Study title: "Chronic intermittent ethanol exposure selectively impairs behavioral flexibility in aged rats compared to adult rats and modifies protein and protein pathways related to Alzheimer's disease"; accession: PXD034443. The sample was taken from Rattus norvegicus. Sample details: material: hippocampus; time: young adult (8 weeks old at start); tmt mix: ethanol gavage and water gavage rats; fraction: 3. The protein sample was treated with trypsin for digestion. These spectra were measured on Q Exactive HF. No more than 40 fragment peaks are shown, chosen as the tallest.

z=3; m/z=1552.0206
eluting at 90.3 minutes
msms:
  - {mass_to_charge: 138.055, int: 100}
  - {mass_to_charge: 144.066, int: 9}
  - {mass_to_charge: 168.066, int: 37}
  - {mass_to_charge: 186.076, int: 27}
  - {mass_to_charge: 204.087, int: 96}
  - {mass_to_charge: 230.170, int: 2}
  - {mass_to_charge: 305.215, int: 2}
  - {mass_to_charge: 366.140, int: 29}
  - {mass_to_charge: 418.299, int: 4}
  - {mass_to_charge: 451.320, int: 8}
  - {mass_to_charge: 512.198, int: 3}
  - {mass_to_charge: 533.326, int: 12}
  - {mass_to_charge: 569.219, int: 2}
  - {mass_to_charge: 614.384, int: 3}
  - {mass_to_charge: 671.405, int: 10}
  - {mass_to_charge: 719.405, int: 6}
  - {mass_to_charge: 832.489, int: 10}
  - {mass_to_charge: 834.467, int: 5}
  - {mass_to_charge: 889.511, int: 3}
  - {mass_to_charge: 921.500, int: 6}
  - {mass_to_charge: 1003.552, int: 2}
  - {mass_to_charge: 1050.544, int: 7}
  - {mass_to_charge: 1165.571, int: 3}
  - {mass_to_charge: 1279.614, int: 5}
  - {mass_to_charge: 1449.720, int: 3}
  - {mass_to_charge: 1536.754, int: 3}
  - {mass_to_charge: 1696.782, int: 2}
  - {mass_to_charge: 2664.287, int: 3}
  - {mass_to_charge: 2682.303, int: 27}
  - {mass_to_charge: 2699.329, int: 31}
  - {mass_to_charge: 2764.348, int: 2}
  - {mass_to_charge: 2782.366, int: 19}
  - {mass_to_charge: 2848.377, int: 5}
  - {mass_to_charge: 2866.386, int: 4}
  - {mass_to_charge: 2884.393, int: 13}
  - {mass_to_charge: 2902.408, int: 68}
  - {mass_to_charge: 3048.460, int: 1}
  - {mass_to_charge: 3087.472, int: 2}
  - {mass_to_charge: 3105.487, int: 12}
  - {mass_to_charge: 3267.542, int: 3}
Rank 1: [+304.2071]-LDWLGNC[+57.0215]SGLNDESYGYK[+304.2071] carrying about 1955 Da of N-glycan of unsettled composition
Match confidence: good, 90%
Observed mass: 4653.040 Da
Peak identities: y1 = 451.320, y2 = 614.384, y3 = 671.405, y4 = 834.467, y5 = 921.500, y6 = 1050.544, y7 = 1165.571, y8 = 1279.614, y10 = 1449.720, y11 = 1536.754, y12 = 1696.782, b1 = 418.299, b2 = 533.326, b3 = 719.405, b4 = 832.489, b5 = 889.511, b6 = 1003.552, oxonium HexNAc fragment = 138.055, oxonium HexNAc fragment = 144.066, oxonium HexNAc-2H2O = 168.066, oxonium HexNAc-H2O = 186.076, oxonium HexNAc = 204.087, oxonium HexHexNAc = 366.140, Y0 = 2699.329, Y1 = 2902.408, Y2 = 3105.487, Y3 = 3267.542, intact tag = 305.215